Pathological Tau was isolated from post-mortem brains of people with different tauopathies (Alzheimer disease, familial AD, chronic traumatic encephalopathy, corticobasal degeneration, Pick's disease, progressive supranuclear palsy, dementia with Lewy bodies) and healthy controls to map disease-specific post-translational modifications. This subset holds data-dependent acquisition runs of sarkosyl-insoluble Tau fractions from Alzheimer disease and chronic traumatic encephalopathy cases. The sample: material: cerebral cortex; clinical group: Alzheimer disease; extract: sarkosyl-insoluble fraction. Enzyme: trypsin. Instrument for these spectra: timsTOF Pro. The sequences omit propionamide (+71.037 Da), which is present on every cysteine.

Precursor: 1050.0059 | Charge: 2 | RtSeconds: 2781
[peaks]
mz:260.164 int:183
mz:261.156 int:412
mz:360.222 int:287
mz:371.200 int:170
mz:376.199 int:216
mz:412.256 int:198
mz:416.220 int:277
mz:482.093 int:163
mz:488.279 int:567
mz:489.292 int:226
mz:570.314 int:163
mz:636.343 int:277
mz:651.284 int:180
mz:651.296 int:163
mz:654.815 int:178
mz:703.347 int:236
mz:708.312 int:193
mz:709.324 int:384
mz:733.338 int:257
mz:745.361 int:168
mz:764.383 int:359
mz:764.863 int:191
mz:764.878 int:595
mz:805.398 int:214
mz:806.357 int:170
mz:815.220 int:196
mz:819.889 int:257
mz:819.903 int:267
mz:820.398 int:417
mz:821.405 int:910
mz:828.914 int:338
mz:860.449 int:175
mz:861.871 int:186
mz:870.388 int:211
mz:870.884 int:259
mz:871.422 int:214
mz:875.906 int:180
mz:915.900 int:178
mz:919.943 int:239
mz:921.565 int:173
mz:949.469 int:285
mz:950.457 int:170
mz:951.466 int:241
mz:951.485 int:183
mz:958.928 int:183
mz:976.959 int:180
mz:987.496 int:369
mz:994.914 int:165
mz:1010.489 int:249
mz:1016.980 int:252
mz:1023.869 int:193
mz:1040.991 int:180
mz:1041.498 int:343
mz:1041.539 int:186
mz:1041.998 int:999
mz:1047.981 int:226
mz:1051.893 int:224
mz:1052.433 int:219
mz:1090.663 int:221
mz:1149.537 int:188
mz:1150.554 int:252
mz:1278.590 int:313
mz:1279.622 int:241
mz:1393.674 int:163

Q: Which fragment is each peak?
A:
261.156,y2
360.222,y3
488.279,y4
764.383,y6
764.878,y12(2+)
806.357,b13(2+)
819.903,y13-H2O(2+)
820.398,y13-NH3(2+)
821.405,b7
828.914,y13(2+)
861.871,b14-NH3(2+)
870.388,b14(2+)
870.884,b14(2+)+i
919.943,b15(2+)
950.457,b8
976.959,b16(2+)
1040.991,p-H2O(2+)
1041.498,p-NH3(2+)
1149.537,y9
1278.590,y10

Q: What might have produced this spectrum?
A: AELEQHLEQEQEFQVNK
Probability correct: 99%

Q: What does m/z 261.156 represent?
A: m/z 261.156 is y2: the last 2 residues (NK), charge 1+.

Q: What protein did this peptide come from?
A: Coiled-coil domain-containing protein 6 (CCDC6, Q16204), residues 157 to 173.

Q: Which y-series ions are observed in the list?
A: y2, y3, y4, y6, y9, y10, y12 and y13.